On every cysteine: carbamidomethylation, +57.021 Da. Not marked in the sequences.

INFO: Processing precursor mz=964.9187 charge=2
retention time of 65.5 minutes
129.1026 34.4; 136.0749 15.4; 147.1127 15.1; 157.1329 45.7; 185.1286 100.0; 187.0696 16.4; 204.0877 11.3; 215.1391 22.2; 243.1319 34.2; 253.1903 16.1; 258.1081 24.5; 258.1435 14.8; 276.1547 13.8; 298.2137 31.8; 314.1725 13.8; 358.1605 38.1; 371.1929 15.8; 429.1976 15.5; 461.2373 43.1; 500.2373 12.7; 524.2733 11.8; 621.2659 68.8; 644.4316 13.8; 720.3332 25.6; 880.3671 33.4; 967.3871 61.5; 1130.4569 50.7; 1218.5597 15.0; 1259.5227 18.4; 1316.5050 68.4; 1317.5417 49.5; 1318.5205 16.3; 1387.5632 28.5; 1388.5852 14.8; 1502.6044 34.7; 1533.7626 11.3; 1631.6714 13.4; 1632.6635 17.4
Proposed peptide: LALEDAGEYSCVCGQEK 0.99
Formula: C79H125N21O31S2
Precursor mass error: -3.3 ppm
Bond coverage: 14 of 16
Stretches of unproven order: L1-A2, G14-Q15
Explained peaks:
mz,ion
185.13,b2
621.27,y5
1316.51,y11
967.39,y8
1130.46,y9
157.13,a2
461.24,y4
358.16,int. LED
1502.60,y13
129.10,y1-H2O
243.13,int. LE
880.37,y7
298.21,b3
1387.56,y12
720.33,y6
258.11,int. QE
215.14,int. LE-CO
1259.52,y10
187.07,int. DA
429.20,int. ALED
136.07,Y immonium
147.11,y1
258.14,y2-H2O
314.17,int. ALE
276.15,y2
524.27,b5-H2O

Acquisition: The sample comes from Rattus norvegicus. Digested with trypsin. For these measurements the instrument was Q Exactive.